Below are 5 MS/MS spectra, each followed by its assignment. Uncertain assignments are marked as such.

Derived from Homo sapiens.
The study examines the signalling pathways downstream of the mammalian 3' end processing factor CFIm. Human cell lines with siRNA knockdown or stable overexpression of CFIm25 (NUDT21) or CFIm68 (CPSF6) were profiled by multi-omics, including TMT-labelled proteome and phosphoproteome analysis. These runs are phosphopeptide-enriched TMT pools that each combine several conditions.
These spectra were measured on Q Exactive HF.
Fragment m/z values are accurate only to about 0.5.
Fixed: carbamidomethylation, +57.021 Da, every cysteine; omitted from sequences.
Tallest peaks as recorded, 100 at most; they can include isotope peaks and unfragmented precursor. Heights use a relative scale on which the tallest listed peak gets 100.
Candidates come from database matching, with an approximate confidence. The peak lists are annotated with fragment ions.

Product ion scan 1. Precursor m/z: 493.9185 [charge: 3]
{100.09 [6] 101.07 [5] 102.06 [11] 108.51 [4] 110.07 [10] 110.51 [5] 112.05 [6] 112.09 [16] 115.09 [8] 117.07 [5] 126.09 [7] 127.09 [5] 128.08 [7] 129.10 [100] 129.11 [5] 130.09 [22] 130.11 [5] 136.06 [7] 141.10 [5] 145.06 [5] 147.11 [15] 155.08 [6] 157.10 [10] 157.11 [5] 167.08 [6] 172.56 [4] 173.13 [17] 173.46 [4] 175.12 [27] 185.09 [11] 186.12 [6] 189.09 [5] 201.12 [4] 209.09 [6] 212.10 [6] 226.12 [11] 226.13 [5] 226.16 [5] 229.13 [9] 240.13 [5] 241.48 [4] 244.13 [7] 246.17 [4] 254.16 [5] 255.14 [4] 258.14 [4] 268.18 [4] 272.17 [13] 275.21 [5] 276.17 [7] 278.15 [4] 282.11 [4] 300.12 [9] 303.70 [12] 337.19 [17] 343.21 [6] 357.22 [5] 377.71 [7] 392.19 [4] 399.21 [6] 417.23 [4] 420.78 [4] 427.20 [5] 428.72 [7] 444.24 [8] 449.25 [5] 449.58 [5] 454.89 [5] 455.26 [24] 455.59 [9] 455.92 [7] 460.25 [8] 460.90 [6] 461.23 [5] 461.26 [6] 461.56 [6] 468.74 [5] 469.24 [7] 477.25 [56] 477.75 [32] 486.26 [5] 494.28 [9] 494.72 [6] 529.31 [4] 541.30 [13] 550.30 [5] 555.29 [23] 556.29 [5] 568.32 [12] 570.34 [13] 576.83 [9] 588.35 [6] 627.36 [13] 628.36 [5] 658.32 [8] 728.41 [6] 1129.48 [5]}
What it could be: not identified

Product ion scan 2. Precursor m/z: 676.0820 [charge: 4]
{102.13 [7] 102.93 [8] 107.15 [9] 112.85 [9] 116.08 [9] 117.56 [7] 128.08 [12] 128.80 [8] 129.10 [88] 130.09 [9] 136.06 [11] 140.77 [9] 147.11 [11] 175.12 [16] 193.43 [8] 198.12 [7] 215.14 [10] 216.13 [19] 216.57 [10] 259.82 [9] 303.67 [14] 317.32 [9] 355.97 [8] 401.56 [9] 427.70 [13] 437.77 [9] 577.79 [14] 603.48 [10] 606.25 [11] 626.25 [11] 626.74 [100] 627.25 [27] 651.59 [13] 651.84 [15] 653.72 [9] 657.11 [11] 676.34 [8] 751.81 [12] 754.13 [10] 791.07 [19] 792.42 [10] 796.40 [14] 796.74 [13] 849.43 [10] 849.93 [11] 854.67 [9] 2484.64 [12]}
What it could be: unknown

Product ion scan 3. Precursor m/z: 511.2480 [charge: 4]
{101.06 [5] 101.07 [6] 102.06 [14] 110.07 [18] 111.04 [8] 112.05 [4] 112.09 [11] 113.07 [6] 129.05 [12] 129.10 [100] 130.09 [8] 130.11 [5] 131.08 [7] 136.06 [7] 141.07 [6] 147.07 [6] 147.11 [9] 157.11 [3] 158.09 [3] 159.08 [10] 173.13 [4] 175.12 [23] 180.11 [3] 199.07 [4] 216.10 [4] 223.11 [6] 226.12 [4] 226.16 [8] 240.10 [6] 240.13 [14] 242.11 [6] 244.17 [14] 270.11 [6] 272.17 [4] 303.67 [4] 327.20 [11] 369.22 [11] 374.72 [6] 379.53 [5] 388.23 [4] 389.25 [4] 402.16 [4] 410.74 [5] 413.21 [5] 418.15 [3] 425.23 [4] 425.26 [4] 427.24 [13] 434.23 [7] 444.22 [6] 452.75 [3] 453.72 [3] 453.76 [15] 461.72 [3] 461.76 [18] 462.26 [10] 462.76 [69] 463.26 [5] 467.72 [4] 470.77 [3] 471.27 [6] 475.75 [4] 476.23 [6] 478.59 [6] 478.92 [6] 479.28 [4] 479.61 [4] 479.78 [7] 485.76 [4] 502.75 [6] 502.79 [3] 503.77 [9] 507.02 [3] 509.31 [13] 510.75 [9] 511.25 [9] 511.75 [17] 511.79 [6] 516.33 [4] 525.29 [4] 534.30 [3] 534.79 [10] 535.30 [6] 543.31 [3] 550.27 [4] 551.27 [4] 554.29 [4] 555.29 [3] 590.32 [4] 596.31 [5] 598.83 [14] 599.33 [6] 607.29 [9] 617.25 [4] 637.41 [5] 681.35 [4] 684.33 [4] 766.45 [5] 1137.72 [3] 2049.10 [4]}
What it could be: not identified

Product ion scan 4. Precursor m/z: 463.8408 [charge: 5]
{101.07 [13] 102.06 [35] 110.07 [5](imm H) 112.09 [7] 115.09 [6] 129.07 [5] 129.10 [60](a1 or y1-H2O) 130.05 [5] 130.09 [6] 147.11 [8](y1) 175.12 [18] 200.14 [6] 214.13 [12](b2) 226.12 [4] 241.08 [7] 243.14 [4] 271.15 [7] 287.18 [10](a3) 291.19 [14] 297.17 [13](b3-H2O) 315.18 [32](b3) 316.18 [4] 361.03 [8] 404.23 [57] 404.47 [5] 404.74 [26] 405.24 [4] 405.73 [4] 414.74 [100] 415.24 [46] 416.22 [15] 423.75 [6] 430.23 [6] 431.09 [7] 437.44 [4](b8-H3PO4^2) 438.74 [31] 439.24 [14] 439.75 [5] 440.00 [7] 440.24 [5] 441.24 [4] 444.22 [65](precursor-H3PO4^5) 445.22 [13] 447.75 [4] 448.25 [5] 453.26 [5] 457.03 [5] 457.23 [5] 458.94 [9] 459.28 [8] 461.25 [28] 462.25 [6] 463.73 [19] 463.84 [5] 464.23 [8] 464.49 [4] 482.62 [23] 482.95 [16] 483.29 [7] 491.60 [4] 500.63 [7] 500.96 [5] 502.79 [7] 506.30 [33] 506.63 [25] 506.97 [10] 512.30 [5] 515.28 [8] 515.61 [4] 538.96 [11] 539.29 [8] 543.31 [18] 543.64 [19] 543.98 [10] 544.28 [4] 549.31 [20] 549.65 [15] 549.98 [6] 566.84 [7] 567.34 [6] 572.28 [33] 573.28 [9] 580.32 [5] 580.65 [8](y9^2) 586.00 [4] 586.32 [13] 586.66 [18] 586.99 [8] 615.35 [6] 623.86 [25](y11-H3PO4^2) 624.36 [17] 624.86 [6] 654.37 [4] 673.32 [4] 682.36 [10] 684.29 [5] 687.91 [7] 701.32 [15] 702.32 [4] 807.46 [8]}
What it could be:
1. RGTPKT[Phospho]HLLAFS[Phospho]LLCLLSK 0.20
2. RGTPKTHLLAFS[Phospho]LLCLLS[Phospho]K 0.20

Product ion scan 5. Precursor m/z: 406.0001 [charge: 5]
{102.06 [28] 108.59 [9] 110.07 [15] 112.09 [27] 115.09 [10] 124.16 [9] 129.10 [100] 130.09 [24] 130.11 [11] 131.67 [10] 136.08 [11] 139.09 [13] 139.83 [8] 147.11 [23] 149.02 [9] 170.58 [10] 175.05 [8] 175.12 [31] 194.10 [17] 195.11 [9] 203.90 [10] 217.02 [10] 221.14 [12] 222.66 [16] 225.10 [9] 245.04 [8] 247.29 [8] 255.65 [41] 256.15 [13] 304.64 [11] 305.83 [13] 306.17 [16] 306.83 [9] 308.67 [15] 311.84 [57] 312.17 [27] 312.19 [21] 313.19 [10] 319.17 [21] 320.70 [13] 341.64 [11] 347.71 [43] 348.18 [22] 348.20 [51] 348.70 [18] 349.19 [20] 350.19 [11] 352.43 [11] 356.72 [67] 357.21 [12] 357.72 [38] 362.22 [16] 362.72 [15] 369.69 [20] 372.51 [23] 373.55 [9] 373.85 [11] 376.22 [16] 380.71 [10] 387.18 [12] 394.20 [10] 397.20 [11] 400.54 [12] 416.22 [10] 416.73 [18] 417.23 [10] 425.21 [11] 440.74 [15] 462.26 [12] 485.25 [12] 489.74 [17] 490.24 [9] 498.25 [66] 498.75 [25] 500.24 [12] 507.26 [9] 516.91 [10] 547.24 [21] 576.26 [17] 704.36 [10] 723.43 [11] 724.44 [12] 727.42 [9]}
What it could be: no reliable match